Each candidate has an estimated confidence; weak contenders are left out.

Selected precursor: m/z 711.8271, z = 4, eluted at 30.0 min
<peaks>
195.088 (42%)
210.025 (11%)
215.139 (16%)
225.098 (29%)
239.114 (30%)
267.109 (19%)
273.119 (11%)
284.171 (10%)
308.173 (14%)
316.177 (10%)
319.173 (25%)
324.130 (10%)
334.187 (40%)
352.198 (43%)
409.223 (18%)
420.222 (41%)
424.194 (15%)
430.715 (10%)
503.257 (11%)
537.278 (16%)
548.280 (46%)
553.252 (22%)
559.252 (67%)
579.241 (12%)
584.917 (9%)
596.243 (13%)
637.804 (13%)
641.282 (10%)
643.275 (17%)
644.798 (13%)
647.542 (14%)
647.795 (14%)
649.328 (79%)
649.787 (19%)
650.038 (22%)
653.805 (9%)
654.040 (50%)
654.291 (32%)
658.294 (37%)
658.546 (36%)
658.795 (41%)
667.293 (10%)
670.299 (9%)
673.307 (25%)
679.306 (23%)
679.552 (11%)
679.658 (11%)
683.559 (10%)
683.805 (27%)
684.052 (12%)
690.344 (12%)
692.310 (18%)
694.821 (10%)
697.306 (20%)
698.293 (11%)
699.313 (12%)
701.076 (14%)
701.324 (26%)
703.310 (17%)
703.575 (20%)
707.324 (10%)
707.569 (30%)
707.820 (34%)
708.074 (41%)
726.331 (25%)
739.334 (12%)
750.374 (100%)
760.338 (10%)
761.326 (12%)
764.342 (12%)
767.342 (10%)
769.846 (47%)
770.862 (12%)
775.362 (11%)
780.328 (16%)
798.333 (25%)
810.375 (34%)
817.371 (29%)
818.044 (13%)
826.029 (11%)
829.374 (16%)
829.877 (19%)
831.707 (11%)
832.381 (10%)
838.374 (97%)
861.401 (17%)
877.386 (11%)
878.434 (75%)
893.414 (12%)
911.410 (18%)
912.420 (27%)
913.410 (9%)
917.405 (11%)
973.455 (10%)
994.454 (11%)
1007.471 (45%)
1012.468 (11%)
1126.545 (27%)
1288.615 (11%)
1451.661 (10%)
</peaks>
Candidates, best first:
* ITHGQTGDTTR[+0.9840]HSYSGHEQTTQTGSR	good
Modified residues: citrullination on R11
Molecular formula: C114H178N40O46
Bond coverage: 18 of 25
Protein match: Filaggrin-2 (FLG2, Q5D862)
Observed mass: 2843.279 Da
Fragment assignments: 750.374 y7; 838.374 y15++; 649.328 y6; 878.434 y8; 559.252 y15+++; 769.846 y14++; 548.280 y5; 1007.471 y9; 352.198 b3; 195.088 internal-HG; 420.222 y4; 658.795 y24++++ M+2; 708.074 precursor-NH3++++ M+2; 334.187 b3-H2O; 658.294 y24++++; 658.546 y24++++ M+1; 810.375 b8; 707.820 precursor-NH3++++ M+1; 707.569 precursor-NH3++++; 239.114 internal-TH; 225.098 internal-HS; 683.805 y25++++ M+1; 726.331 y13++; 319.173 y3; 829.877 y15-H2O++ M+1; 267.109 internal-HE; 409.223 b4; 861.401 y8-NH3; 537.278 b5; 215.139 b2; 829.374 y15-H2O++; 424.194 internal-THGQ; 644.798 y12++; 761.326 y14-NH3++; 893.414 b9-H2O; 684.052 y25++++ M+2; 831.707 y23+++; 1288.615 b12-H2O; 994.454 b10-H2O; 1012.468 b10; 877.386 y24+++; 683.559 y25++++; 324.130 internal-GHE; 430.715 y8-H2O++; 1451.661 y13; 707.324 precursor-H2O++++; 653.805 b12++

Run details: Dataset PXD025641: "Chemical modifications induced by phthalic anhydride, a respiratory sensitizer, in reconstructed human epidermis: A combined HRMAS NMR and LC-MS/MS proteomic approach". The sample was taken from Homo sapiens. The sample: material: reconstructed human epidermis; treatment: phthalic anhydride (13C). The peptides come from proteins digested with trypsin. Spectra were acquired on Q Exactive HF.